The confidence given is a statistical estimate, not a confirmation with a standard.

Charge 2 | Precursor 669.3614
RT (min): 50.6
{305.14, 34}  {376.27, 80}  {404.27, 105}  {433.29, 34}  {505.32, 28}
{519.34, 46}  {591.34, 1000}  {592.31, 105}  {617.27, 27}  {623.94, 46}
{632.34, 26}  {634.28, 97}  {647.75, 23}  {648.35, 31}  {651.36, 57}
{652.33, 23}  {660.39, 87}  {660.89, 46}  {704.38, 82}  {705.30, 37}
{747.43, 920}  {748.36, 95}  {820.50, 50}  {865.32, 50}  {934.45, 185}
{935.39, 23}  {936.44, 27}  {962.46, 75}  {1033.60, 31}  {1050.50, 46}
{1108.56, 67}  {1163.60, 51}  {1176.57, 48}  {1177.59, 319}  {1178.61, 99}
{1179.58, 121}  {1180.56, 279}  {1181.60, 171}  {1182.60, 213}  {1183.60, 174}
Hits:
1) [+304.2071]-VTEAC[+57.0215]ANLR, highly likely, 90%
2) [+304.2071]-AGAGADPTAFR, less likely, 5%
Another sequence also explains some of the peaks.
Modified residues: a TMTpro tag on the N-terminus and carbamidomethylation on C5; Precursor error: -0.8 ppm; Intensity explained: 18%; Observed mass: 1336.708 Da; Residues the ladder does not order: A4-C5
Ions assigned (best match): 704.38 is y(6), 934.45 is y(8), 404.27 is b(1), 505.32 is b(2), 634.28 is b(3), 865.32 is b(5), 936.44 is b(6), 1050.50 is b(7), 1163.60 is b(8), 1033.60 is b(7)-NH3, 376.27 is a(1), 660.39 is precursor-H2O^2, 935.39 is y(8)+i

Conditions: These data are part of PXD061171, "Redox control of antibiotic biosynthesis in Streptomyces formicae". Sample: Streptomyces formicae. The sample: material: whole-cell biomass; medium: SFM agar; time: 5 days growth. Proteolysis: trypsin. Spectra from Orbitrap Eclipse, fragmentation method CID. Fragment m/z values are accurate only to about 0.5.